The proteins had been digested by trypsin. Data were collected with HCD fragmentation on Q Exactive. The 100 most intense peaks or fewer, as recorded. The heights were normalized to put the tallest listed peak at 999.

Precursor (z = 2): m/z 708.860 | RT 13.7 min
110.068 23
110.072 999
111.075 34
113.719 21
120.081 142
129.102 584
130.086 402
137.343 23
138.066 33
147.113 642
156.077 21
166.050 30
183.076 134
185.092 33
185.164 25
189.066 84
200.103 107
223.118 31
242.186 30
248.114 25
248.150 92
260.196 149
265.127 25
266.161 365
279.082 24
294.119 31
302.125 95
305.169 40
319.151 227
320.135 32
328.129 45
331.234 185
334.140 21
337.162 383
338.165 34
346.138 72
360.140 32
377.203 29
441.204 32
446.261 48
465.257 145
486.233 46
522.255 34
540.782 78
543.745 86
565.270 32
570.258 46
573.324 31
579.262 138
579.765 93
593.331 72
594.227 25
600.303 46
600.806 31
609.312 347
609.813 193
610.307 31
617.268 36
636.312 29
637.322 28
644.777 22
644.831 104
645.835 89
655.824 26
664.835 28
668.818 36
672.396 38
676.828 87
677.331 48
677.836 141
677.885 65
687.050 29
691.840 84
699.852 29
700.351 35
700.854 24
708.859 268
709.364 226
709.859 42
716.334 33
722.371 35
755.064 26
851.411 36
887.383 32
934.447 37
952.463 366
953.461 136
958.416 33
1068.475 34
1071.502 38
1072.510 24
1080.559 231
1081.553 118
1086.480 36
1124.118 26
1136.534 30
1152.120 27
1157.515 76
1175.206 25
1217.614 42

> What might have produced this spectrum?
AQHKTEEFDAIK
Reliability: near certain

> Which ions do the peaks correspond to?
H immonium (110.072), H immonium 13C (111.075), F immonium (120.081), y1-H2O (129.102), y1-NH3 (130.086), y1 (147.113), b2-NH3 (183.076), b2 (200.103), y2-H2O (242.186), y2 (260.196), internal HK (266.161), b3-H2O (319.151), b3-NH3 (320.135), y3 (331.234), internal FDA (334.140), b3 (337.162), b3 13C (338.165), internal TEE (360.140), y4 (446.261), b4 (465.257), b8^2 (486.233), y9^2 (540.782), b9^2 (543.745), b10-H2O^2 (570.258), b10^2 (579.262), b10^2 13C (579.765), y5 (593.331), y10-H2O^2 (600.303), y10-H2O^2 13C (600.806), y10^2 (609.312), y10^2 13C (609.813), precursor-H2O^2 (699.852), precursor-NH3^2 (700.351), precursor-NH3^2 13C (700.854), precursor^2 (708.859), precursor^2 13C (709.364), precursor^2 13C2 (709.859), y6 (722.371), y7 (851.411), y8-H2O (934.447), y8 (952.463), y8 13C (953.461), b9-H2O (1068.475), y9 (1080.559), y9 13C (1081.553), b9 (1086.480), b10 (1157.515), y10 (1217.614)

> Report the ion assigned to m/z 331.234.
The m/z 331.234 peak is y3, meaning the last 3 residues (AIK), charge 1+.